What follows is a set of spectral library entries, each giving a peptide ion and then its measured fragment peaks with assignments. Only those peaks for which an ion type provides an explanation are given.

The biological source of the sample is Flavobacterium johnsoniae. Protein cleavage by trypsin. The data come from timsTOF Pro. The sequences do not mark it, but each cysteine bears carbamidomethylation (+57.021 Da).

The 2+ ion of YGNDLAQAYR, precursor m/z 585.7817
409.220	25	y3
450.165	31	b4
520.256	5	y4-NH3
535.253	9	a5
537.282	56	y4
546.213	10	b5-NH3
563.247	13	b5
608.316	100	y5
617.256	5	b6-NH3
634.276	9	b6
721.398	29	y6
836.427	11	y7
1007.491	51	y9
1170.556	53	precursor
Match confidence: confident, 99%